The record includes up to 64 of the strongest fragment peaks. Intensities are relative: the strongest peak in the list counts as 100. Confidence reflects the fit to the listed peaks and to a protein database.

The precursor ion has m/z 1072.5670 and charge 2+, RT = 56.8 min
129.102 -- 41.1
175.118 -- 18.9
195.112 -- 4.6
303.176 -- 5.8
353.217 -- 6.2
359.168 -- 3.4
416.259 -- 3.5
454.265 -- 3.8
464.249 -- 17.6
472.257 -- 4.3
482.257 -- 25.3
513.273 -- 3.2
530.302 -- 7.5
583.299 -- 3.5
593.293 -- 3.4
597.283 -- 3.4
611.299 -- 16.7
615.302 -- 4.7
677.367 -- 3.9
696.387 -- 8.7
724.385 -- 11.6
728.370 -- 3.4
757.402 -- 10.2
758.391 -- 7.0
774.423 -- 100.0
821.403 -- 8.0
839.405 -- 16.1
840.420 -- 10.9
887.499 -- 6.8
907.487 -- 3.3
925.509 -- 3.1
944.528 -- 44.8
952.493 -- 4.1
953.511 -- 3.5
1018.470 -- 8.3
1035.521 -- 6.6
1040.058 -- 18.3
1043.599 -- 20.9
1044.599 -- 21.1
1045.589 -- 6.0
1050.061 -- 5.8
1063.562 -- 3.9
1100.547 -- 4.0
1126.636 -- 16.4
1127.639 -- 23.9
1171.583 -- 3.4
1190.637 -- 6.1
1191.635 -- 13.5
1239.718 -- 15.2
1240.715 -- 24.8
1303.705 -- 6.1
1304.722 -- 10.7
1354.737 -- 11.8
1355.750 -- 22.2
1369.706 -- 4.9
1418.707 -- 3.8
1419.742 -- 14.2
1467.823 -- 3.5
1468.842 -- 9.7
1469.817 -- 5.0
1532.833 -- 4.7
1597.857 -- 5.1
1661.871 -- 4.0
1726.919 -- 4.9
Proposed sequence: ELKEELDLMVGIPFNLQR - 0.99
Mods: none
Calculated mass: 2143.1347 Da
Error: -7.1 ppm
Share of listed intensity explained: 46%
Cleavages seen: 9 of 17
Measured neutral mass: 2143.119 Da
Residues the ladder does not order: E1-M9
Peak annotations:
129.102 -- 41.1 "?"
175.118 -- 18.9 "y1+"
195.112 -- 4.6 "?"
303.176 -- 5.8 "y2+"
353.217 -- 6.2 "b3-H2O+"
359.168 -- 3.4 "internal PFN"
416.259 -- 3.5 "y3+"
454.265 -- 3.8 "?"
464.249 -- 17.6 "?"
472.257 -- 4.3 "?"
482.257 -- 25.3 "b4-H2O+"
513.273 -- 3.2 "y4-NH3+"
530.302 -- 7.5 "y4+"
583.299 -- 3.5 "?"
593.293 -- 3.4 "?"
597.283 -- 3.4 "?"
611.299 -- 16.7 "b5-H2O+"
615.302 -- 4.7 "?"
677.367 -- 3.9 "y5+"
696.387 -- 8.7 "?"
724.385 -- 11.6 "b6-H2O+"
728.370 -- 3.4 "?"
757.402 -- 10.2 "y6-NH3+"
758.391 -- 7.0 "?"
774.423 -- 100.0 "y6+"
821.403 -- 8.0 "?"
839.405 -- 16.1 "b7-H2O+"
840.420 -- 10.9 "?"
887.499 -- 6.8 "y7+"
907.487 -- 3.3 "?"
925.509 -- 3.1 "?"
944.528 -- 44.8 "y8+"
952.493 -- 4.1 "b8-H2O+"
953.511 -- 3.5 "?"
1018.470 -- 8.3 "?"
1035.521 -- 6.6 "?"
1040.058 -- 18.3 "?"
1043.599 -- 20.9 "y9+"
1044.599 -- 21.1 "y9+ 13C"
1045.589 -- 6.0 "?"
1050.061 -- 5.8 "?"
1063.562 -- 3.9 "parent-H2O++"
1100.547 -- 4.0 "?"
1126.636 -- 16.4 "?"
1127.639 -- 23.9 "?"
1171.583 -- 3.4 "?"
1190.637 -- 6.1 "?"
1191.635 -- 13.5 "?"
1239.718 -- 15.2 "?"
1240.715 -- 24.8 "?"
1303.705 -- 6.1 "?"
1304.722 -- 10.7 "?"
1354.737 -- 11.8 "?"
1355.750 -- 22.2 "?"
1369.706 -- 4.9 "?"
1418.707 -- 3.8 "?"
1419.742 -- 14.2 "?"
1467.823 -- 3.5 "?"
1468.842 -- 9.7 "?"
1469.817 -- 5.0 "?"
1532.833 -- 4.7 "?"
1597.857 -- 5.1 "?"
1661.871 -- 4.0 "?"
1726.919 -- 4.9 "?"

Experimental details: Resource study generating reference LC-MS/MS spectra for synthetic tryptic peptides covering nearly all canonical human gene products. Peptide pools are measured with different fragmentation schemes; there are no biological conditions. Recorded for this sample: run type: standard. Peptide fragmentation: HCD. No biological sample was used; the peptides were synthesised.